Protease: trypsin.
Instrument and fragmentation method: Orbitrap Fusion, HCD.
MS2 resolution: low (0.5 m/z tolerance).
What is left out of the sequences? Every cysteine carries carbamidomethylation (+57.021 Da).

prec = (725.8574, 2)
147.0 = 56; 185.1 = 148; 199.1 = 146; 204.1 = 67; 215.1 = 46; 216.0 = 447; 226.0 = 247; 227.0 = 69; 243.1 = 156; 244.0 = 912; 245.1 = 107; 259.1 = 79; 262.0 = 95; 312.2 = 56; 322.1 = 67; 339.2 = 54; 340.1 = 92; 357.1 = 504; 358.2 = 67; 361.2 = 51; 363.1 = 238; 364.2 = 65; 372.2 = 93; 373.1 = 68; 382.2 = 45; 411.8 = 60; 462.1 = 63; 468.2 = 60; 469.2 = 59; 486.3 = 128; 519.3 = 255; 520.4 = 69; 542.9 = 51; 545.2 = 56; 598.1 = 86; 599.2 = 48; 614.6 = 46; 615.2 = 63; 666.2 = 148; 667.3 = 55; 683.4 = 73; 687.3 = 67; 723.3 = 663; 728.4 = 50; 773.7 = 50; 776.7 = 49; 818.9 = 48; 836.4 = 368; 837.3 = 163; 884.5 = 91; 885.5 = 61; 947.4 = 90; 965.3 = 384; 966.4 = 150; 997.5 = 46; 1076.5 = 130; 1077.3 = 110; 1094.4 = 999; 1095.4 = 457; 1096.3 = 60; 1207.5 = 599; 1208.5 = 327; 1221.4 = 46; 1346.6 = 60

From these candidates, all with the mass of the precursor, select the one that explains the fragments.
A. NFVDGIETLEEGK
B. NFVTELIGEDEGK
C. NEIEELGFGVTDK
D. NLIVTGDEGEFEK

The answer is C.

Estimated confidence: confident, 99%
Interpreted peaks:
  147.0 y1
  216.0 a2
  226.0 b2-H2O
  244.0 b2
  262.0 y2
  339.2 b3-H2O
  340.1 b3-NH3
  357.1 b3
  358.2 b3+i
  363.1 y3
  364.2 y3+i
  462.1 y4
  468.2 b4-H2O
  486.3 b4
  519.3 y5
  520.4 y5+i
  598.1 b5-NH3
  615.2 b5
  666.2 y6
  667.3 y6+i
  723.3 y7
  728.4 b6
  836.4 y8
  837.3 y8+i
  947.4 y9-H2O
  965.3 y9
  966.4 y9+i
  1076.5 y10-H2O
  1094.4 y10
  1095.4 y10+i
  1207.5 y11
  1208.5 y11+i